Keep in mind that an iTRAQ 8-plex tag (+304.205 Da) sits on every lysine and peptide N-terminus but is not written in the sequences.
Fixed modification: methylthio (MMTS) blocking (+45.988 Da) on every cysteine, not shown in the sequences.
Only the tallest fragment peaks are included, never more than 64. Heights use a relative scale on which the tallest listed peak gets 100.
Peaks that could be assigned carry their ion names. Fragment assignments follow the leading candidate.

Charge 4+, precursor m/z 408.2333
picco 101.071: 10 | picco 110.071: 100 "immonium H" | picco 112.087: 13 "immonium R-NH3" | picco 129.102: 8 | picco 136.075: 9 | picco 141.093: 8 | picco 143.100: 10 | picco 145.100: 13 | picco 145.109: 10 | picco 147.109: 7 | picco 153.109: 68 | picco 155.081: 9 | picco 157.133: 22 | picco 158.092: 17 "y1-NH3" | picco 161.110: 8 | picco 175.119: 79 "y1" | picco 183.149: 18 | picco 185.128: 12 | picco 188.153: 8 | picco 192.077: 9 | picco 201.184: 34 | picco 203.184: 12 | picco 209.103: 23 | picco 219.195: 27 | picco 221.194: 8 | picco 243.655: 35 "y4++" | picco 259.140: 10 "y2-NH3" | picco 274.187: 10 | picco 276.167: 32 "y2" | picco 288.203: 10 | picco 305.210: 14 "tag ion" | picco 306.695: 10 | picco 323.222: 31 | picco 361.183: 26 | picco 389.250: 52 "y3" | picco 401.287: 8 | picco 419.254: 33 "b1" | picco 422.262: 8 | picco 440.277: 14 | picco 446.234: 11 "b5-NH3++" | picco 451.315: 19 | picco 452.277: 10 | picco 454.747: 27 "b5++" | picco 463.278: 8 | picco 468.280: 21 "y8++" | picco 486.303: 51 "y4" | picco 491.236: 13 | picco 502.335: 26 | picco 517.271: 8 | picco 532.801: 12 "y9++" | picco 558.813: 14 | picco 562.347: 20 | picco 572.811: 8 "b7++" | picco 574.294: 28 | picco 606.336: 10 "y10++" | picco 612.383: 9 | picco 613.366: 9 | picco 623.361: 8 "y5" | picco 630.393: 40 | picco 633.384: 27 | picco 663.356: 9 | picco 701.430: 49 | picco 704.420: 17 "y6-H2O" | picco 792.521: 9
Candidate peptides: {"NFEGRVHPLTR": "99%"}
Mods: only the fixed ones
Monoisotopic mass: 1628.9054 Da
Matched intensity: 42%
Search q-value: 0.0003
Measured neutral mass: 1628.904 Da

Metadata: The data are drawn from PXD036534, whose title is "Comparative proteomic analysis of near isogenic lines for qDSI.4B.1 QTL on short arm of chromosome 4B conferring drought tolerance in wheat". The sample material stems from Triticum aestivum. Sample details: strain: near-isogenic line pair qDSI.4B.1-8; material: flag leaf; time: 7 days after anthesis; fraction: 8. Proteolytic enzyme: trypsin. Instrument | Q Exactive HF.